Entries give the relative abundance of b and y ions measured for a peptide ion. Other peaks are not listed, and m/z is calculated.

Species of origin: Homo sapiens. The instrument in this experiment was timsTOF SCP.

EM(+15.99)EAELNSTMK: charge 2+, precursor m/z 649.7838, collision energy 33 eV
379.201:1.000 y3
406.128:0.180 b3
693.360:0.164 y6
822.403:0.369 y7
893.440:0.713 y8
1022.482:0.353 y9

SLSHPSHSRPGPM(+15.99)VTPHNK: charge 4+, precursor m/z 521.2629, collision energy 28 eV
261.156:0.833 y2
398.215:0.750 y3
425.214:0.682 b4
495.249:0.795 b9^2
495.267:0.682 y4
547.277:0.864 y10^2
572.286:0.242 b11^2
596.315:0.530 y5
609.299:0.477 b6
694.330:0.682 b13^2
695.383:0.538 y6
780.889:1.000 y14^2
829.415:0.720 y15^2
842.419:0.470 y7
989.491:0.326 b9

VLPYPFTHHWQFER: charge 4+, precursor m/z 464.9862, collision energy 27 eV
451.230:0.654 y3
451.717:0.742 y6^2
520.246:1.000 y7^2
570.770:0.585 y8^2
579.289:0.799 y4
644.305:0.924 y9^2
692.831:0.906 y10^2
765.368:0.642 y5
774.363:0.767 y11^2
902.427:0.855 y6
1039.486:0.126 y7
1140.533:0.579 y8

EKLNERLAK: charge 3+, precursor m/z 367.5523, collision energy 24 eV
331.234:0.525 y3
365.714:1.000 y6^2
371.229:0.503 b3
422.256:0.922 y7^2
485.272:0.582 b4
486.303:0.887 y8^2
487.335:0.340 y4
616.378:0.589 y5
730.421:0.575 y6
843.505:0.454 y7

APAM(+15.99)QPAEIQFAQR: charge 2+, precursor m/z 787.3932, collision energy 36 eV
387.170:0.683 b4
515.228:1.000 b5
521.283:0.405 y4
612.281:0.698 b6
649.342:0.849 y5
683.318:0.690 b7
762.426:0.627 y6
891.468:0.984 y7
925.445:0.373 b9
962.505:0.675 y8
1053.503:0.365 b10
1059.558:0.302 y9
1200.572:0.770 b11

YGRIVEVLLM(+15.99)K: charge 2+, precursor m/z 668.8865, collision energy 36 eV
294.148:0.782 y2
377.193:0.361 b3
407.232:0.599 y3
520.316:0.326 y4
589.346:0.531 b5
619.385:0.823 y5
718.388:0.415 b6
817.457:1.000 b7
930.541:0.442 b8
1043.625:0.428 b9
1190.660:0.333 b10

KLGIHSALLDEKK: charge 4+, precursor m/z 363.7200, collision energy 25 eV
242.186:0.596 b2
354.214:1.000 b7^2
404.250:0.537 y3
519.277:0.464 y4
632.361:0.729 y5
707.420:0.464 b7

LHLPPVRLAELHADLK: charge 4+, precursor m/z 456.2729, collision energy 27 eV
251.150:0.777 b2
364.234:0.471 b3
375.224:0.711 y3
446.261:0.917 y4
681.399:1.000 y12^2
696.404:0.347 y6
729.925:0.314 y13^2
854.996:0.074 y15^2